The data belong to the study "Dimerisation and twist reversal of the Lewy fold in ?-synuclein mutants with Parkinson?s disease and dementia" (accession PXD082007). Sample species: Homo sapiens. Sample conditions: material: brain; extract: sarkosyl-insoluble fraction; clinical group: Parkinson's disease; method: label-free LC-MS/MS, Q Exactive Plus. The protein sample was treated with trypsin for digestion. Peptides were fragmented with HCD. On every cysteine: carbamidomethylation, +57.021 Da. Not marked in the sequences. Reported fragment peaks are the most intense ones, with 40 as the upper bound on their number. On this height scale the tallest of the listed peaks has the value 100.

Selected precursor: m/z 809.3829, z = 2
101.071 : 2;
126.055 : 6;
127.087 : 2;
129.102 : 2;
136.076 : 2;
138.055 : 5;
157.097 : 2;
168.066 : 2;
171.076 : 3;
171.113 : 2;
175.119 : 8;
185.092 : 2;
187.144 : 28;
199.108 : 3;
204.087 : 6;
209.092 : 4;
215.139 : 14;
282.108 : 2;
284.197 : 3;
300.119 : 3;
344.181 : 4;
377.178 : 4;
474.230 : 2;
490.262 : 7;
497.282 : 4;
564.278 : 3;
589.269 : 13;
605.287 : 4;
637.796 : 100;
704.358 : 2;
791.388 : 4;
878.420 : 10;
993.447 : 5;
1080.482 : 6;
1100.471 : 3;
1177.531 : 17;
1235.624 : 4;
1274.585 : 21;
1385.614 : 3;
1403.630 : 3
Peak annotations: [(175.119, "y1+ +R"), (377.178, "y3+ +SD"), (490.262, "y4+ +L"), (605.287, "y5+ +D"), (704.358, "y6+ +V"), (791.388, "y7+ +S"), (878.420, "y8+ +S"), (993.447, "y9+ +D"), (1080.482, "y10+ +S"), (1177.531, "y11+ +P"), (589.269, "y11++"), (1274.585, "y12+ +P"), (637.796, "y12++"), (1403.630, "y13+ +E"), (215.139, "b2+ +TI"), (344.181, "b3+ +E"), (1385.614, "y13-H2O+"), (187.144, "a2+"), (157.097, "int PS-CO"), (185.092, "int PS"), (282.108, "int PSD-H2O"), (300.119, "int PSD")]
Candidates:
1. TIEPPSDSSVDLSDR, 99%
Elemental formula: C66H108N18O29
Precursor error: -1.1 ppm
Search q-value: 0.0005
Cleavage: one end was not made by the enzyme